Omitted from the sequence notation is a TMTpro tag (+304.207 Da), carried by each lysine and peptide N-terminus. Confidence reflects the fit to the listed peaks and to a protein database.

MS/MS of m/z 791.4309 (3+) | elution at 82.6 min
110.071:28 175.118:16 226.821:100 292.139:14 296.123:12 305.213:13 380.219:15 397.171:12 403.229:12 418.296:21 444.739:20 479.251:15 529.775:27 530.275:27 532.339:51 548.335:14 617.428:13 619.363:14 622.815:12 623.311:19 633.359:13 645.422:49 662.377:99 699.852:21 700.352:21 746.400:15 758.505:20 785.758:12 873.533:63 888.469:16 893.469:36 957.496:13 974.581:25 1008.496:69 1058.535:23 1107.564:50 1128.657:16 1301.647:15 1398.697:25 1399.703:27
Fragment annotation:
y1 +R 175.118
y3 +VE 403.229
y6 +TIE 746.400
y7 +F 893.469
y8 +D 1008.496
y9 +V 1107.564
y10(2+) +H 622.815
y11 +G 1301.647
y12 +P 1398.697
y12(2+) 699.852
b1 +I 418.296
b2 +N 532.339
b3 +I 645.422
b4 +I 758.505
b5 +D 873.533
b6 +T 974.581
b8 +PG 1128.657
b9(2+) +H 633.359
a3 617.428
p-NH3(3+) 785.758
internal-PGH 292.139
imm H 110.071
tag ion 305.213
y12(2+) M+1 700.352
y12 M+1 1399.703
Peptide matches: {"INIIDTPGHVDFTIEVER": 0.99}
Elemental formula: C100[13C]7H171N25[15N]2O33
Calculated monoisotopic mass: 2371.2708 Da
Mass error: +0.0 ppm
Bond coverage: 14 of 17
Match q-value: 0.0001

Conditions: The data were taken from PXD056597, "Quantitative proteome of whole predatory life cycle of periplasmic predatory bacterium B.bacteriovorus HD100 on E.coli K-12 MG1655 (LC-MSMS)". The sample material stems from Bdellovibrio bacteriovorus HD100. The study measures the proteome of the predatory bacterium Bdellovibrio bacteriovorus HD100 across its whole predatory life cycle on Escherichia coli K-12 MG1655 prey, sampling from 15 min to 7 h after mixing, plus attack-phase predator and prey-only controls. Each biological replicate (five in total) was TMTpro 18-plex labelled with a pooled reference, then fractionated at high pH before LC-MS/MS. Recorded for this sample: strain: HD100 and K-12 MG1655; material: cell pellet; genotype: wild type; medium: Ca/HEPES buffer. The digest was prepared with trypsin. Data were collected on Orbitrap Fusion Lumos.